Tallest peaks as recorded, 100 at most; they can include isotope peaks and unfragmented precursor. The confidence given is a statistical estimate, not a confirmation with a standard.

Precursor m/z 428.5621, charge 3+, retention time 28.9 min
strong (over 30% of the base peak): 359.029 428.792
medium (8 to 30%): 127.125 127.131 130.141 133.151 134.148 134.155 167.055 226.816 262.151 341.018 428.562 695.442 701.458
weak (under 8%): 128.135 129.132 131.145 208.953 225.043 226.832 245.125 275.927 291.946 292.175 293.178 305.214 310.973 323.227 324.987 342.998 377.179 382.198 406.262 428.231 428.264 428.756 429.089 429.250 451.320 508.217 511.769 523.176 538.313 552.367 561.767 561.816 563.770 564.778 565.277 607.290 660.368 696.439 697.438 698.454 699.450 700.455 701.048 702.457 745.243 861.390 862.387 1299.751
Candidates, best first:
1) [+304.2071]-TDRVMN[+0.9840]SR, probability 0.99
PTMs: a TMTpro tag on the N-terminus and deamidation on N6 | Chemical formula: C45[13C]7H91N15[15N]2O18S | Monoisotopic mass: 1282.6624 Da | Precursor mass error: +1.6 ppm | Backbone bonds with an ion: 6 of 7 | Observed mass: 1282.664 Da
Peaks accounted for:
  262.151 y2
  134.148 reporter ion
  133.151 reporter ion
  428.562 p+++
  127.125 reporter ion
  130.141 reporter ion
  127.131 reporter ion
  134.155 reporter ion
  129.132 reporter ion
  128.135 reporter ion
  131.145 reporter ion
  511.769 b6++
  377.179 y3
  861.390 y7-NH3
  382.198 y6++
  245.125 y2-NH3
  305.214 intact tag
  862.387 y7-NH3 13C
  406.262 b1
  508.217 y4
  660.368 b3-NH3
  607.290 y5

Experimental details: enzyme=trypsin. Instrument of acquisition: Orbitrap Fusion Lumos.